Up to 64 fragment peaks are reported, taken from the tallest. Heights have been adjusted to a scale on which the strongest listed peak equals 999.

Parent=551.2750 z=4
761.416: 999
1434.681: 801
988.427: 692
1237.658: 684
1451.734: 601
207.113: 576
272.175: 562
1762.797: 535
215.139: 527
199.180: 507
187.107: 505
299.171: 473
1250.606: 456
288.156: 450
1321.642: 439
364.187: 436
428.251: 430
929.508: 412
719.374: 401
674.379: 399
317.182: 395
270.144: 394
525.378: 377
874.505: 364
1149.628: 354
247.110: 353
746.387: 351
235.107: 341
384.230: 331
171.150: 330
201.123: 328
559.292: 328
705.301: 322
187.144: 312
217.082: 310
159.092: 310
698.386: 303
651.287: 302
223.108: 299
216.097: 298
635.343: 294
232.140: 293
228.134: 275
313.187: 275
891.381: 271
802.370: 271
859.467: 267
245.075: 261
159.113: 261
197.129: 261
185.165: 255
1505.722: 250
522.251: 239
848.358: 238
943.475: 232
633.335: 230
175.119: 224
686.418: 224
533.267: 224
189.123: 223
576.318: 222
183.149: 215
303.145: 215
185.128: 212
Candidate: NEQHAANEASYLISVADKNK
Posterior probability: 90%
PTMs: none; Monoisotopic mass: 2201.0713 Da; Bonds covered: 7 of 19; Taxon: Nematostella vectensis; Precursor neutral mass: 2201.071 Da
Ions assigned:
m/z 761.416: y7
m/z 1237.658: y11
m/z 288.156: y5(2+)
m/z 719.374: y13(2+)
m/z 674.379: y6
m/z 874.505: y8
m/z 651.287: b6
m/z 216.097: a2

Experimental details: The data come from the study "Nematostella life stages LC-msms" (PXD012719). Organism: Nematostella vectensis. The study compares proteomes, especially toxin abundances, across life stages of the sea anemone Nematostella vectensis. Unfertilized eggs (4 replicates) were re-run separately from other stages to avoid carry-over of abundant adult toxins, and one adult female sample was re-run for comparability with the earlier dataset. The digest was prepared with trypsin. Measured on Q Exactive. Fragments with a clear isotope pattern were recalculated as singly charged ions.